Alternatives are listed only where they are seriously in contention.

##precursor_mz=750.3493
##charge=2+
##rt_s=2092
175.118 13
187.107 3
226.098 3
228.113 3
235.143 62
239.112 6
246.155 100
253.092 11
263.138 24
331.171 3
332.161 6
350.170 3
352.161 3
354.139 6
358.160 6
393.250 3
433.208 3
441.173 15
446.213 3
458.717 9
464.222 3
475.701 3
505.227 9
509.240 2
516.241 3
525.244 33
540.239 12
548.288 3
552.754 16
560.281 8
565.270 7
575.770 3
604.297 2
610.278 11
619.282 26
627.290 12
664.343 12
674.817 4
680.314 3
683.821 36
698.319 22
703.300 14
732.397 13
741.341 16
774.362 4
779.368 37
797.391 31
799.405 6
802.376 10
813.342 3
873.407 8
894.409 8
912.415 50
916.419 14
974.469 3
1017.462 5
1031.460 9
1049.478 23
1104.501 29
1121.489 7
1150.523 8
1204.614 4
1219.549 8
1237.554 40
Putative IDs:
  YVSTHDVAYW(+31.99)AR [fairly confident, 90%]
Formula: C68H94N18O21; Explained intensity: 69%; Protein: Alpha,alpha-trehalose-phosphate synthase [UDP-forming] 5 (TPS5, O23617); Residues: 527-538; Neutral mass: 1498.684 Da; Residues whose order the peaks leave open: Y1-V2
What each peak is:
y1: 175.118
internal-VS: 187.107
a2: 235.143
internal-TH: 239.112
y2: 246.155
internal-HD: 253.092
b2: 263.138
b3-H2O: 332.161
b3: 350.170
internal-HDV: 352.161
internal-THD: 354.139
b4-H2O: 433.208
internal-STHD: 441.173
y3-H2O: 446.213
y3: 464.222
y8-H2O^2: 516.241
y8^2: 525.244
y9^2: 575.770
y10-H2O^2: 610.278
y10^2: 619.282
y4: 627.290
y5: 698.319
b6: 703.300
prec-H2O^2: 741.341
y6: 797.391
b7: 802.376
b8: 873.407
y7-H2O: 894.409
y7: 912.415
y8-H2O: 1031.460
y8: 1049.478
y9: 1150.523
y10-H2O: 1219.549
y10: 1237.554

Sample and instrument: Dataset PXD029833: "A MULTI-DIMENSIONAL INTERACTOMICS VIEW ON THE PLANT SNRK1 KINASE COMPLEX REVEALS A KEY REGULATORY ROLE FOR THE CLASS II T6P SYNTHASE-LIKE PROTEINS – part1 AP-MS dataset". The specimen is from Arabidopsis thaliana. Digestion of the proteins employed trypsin.